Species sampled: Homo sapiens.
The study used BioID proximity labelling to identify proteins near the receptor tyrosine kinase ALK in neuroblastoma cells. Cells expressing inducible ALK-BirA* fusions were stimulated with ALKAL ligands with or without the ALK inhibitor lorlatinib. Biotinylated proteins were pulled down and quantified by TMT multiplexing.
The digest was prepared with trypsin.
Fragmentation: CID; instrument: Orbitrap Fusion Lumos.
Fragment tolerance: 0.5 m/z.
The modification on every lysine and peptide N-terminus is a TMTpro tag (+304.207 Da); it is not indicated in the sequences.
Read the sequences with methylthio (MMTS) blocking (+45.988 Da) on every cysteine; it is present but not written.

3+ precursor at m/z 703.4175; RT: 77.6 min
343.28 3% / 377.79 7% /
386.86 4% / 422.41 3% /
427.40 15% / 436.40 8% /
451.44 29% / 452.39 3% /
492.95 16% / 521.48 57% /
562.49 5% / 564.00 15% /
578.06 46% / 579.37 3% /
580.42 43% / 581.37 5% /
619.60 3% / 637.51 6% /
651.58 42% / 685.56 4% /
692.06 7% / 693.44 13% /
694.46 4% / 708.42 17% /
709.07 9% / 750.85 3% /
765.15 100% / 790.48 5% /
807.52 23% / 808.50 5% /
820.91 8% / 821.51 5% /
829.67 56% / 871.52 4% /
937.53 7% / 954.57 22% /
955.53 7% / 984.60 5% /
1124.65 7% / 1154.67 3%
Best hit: SHGVSVLGIFNLEK (0.99)
PTMs: only the fixed ones
Monoisotopic mass: 2107.2287 Da
Mass error: +0.9 ppm
Intensity explained: 89%
Neutral mass: 2107.231 Da
Residues the ladder does not order: S1-V4
Peak identities:
343.28 3% <b4++> / 377.79 7% <unknown> /
386.86 4% <b5++> / 422.41 3% <unknown> /
427.40 15% <b6-H2O++> / 436.40 8% <b6++> /
451.44 29% <y1> / 452.39 3% <y1 M+1> /
492.95 16% <b7++> / 521.48 57% <b8++> /
562.49 5% <unknown> / 564.00 15% <unknown> /
578.06 46% <b9++> / 579.37 3% <unknown> /
580.42 43% <y2> / 581.37 5% <y2 M+1> /
619.60 3% <y8++> / 637.51 6% <unknown> /
651.58 42% <b10++> / 685.56 4% <b4> /
692.06 7% <unknown> / 693.44 13% <y3> /
694.46 4% <y3 M+1> / 708.42 17% <b11++> /
709.07 9% <unknown> / 750.85 3% <unknown> /
765.15 100% <b12++> / 790.48 5% <unknown> /
807.52 23% <y4> / 808.50 5% <y4 M+1> /
820.91 8% <b13-H2O++ or b13-NH3++> / 821.51 5% <unknown> /
829.67 56% <b13++> / 871.52 4% <b6> /
937.53 7% <y5-NH3> / 954.57 22% <y5> /
955.53 7% <y5 M+1> / 984.60 5% <b7> /
1124.65 7% <y7> / 1154.67 3% <b9>